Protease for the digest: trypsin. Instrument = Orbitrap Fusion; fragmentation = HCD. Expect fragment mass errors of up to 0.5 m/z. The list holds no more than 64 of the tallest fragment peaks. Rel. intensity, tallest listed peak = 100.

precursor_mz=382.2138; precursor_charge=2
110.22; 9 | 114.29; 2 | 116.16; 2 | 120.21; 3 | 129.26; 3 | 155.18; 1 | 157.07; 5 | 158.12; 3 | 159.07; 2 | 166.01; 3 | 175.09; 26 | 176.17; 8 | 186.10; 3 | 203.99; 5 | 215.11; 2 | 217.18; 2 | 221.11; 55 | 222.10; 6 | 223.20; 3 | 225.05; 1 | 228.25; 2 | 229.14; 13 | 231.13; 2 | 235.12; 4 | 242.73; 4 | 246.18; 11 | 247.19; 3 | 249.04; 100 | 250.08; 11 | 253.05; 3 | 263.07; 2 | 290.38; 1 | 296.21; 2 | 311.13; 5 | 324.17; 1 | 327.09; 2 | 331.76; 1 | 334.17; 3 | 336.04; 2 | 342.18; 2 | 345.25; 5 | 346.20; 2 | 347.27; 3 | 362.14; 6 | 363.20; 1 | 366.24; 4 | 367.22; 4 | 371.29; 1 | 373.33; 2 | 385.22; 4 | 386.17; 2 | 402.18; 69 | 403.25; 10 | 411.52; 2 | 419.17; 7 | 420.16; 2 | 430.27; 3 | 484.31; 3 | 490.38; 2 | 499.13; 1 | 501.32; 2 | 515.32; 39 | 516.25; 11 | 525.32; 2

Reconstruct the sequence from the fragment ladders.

Precursor at m/z 382.2138 and 2+, hence neutral mass 762.413 Da.

Take water plus a proton (19.018) as the start and read the y series from the C-terminus:
y1 175.09: +156.07 = R
y2 246.18: +71.09 = A
y ion 402.18: +156.00 = a gap, perhaps R, or G + V
y ion 515.32: +113.14 = L/I
End of the y ladder to MH+: 248.10 = a gap, perhaps F + T, or M(+15.99) + T

With a proton (1.007) as the starting point, the b ladder from the N-terminus reads:
b2 249.04: +248.03 = a gap, perhaps F + T, or M(+15.99) + T
b3 362.14: +113.10 = L/I
b4 419.17: +57.03 = G
Mass difference, last b ion to MH+ minus H2O: 326.24 = a mass that would fit Y + Y

Joining the ladders at b 419.17 and y 246.18: 99.08 = V

Partial sequence: {248.03}LGVAR. I and L are not distinguished.

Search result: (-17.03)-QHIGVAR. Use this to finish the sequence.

(-17.03)-QH weighs 248.091, for the gap of 248.03.
Peptide mass: 762.414 Da (calculated).

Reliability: firm, 99%
Peak labels: 175.09 -> y1, 246.18 -> y2, 402.18 -> y4, 515.32 -> y5, 249.04 -> b2, 362.14 -> b3, 419.17 -> b4, 157.07 -> y1-H2O, 229.14 -> y2-NH3, 385.22 -> y4-NH3, 221.11 -> a2, 334.17 -> a3, 110.22 -> imm. H, 363.20 -> b3 isotope, 403.25 -> y4 isotope, 420.16 -> b4 isotope, 516.25 -> y5 isotope